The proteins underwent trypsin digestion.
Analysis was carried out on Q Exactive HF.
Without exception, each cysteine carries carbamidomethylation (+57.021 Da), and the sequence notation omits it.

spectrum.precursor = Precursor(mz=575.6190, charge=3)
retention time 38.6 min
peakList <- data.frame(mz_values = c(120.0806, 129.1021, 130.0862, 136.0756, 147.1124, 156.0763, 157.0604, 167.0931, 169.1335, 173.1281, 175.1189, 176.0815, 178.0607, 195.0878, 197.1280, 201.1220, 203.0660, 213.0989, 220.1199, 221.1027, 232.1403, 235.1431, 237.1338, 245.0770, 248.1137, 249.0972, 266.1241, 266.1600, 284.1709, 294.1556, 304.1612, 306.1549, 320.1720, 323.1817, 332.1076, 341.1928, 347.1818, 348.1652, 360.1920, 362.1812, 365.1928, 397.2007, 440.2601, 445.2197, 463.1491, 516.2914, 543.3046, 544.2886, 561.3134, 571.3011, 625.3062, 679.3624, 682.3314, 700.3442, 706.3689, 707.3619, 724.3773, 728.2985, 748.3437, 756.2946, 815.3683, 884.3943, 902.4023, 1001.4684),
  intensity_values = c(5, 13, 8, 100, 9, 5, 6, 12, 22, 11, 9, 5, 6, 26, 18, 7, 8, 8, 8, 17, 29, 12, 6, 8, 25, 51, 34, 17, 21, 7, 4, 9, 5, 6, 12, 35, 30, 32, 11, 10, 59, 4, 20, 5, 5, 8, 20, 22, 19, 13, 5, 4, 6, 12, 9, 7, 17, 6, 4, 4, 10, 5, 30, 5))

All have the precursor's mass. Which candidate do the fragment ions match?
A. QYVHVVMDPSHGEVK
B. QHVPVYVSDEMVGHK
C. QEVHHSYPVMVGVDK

Candidate B, QHVPVYVSDEMVGHK.

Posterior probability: 99%
Fragment matches: 129.10 (y1-18), 130.09 (y1-17), 136.08 (imm Y), 147.11 (y1), 167.09 (int. GH-28), 169.13 (int. VP-28), 195.09 (int. GH), 197.13 (int. VP), 203.07 (int. SD), 237.13 (int. HV), 245.08 (int. DE), 248.11 (b2-18), 249.10 (b2-17), 266.12 (b2), 266.16 (y2-18), 284.17 (y2), 294.16 (int. VGH), 323.18 (y3-18), 332.11 (int. SDE), 341.19 (y3), 347.18 (b3-18), 348.17 (b3-17), 360.19 (int. PVY), 365.19 (b3), 440.26 (y4), 445.22 (b4-17), 463.15 (int. SDEM), 543.30 (b5-18), 544.29 (b5-17), 561.31 (b5), 571.30 (y5), 682.33 (y6-18), 700.34 (y6), 706.37 (b6-18), 724.38 (b6), 815.37 (y7), 884.39 (y8-18), 902.40 (y8), 1001.47 (y9)